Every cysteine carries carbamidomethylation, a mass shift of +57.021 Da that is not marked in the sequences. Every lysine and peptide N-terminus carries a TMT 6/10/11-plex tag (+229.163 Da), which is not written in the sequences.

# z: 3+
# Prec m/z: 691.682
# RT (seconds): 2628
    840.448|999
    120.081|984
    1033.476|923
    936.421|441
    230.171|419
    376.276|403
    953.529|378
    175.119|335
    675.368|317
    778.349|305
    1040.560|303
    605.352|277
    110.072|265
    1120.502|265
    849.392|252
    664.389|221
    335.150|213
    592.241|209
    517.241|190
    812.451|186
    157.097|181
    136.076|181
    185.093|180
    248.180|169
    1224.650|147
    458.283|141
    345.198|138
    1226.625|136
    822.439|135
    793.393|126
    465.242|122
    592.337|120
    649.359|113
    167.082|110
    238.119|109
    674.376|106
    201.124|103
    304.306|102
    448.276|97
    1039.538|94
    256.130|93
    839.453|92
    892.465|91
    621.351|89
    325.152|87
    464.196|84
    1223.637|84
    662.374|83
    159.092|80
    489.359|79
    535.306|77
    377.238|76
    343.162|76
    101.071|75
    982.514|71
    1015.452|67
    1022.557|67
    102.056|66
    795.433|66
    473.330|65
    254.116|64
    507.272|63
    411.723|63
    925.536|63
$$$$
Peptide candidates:
1. FASGTFLSPSASVQECR [confident, 99%]
Monoisotopic mass: 2072.0200 Da; Intensity explained: 68%; Backbone bonds with an ion: 13 of 16; From protein: Nuclear pore complex protein Nup98-Nup96 (Nup98, P49793); Organism: Rattus norvegicus; Order not fixed by the main ion series: T5-F6, S12-Q14
Peak labels: imm Q = 101.071; imm E = 102.056; imm F = 120.081; internal SP-CO = 157.097; internal SP-H2O = 167.082; y1 = 175.119; internal SP = 185.093; internal LS = 201.124; intact tag = 230.171; internal PSA-H2O = 238.119; internal PSA = 256.130; y2 = 335.150; internal SPSA = 343.162; b1 = 377.238; b2 = 448.276; y3 = 464.196; y9^2 = 517.241; b3 = 535.306; b4 = 592.337; b5-H2O = 675.368; y6 = 778.349; a6 = 812.451; b6-H2O = 822.439; b6 = 840.448; y7 = 849.392; a7 = 925.536; y8 = 936.421; b7 = 953.529; y9-H2O = 1015.452; b8-H2O = 1022.557; y9 = 1033.476; b8 = 1040.560; y10 = 1120.502; b10 = 1224.650

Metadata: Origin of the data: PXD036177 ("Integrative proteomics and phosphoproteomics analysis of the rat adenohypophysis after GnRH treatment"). The sample comes from Rattus norvegicus. Experimental condition: material: adenohypophysis; multiplexed conditions: negative control and GnRH (gonadorelin) treated. Proteins were proteolysed with trypsin. Peptides were fragmented with HCD and the spectra were recorded on Q Exactive HF.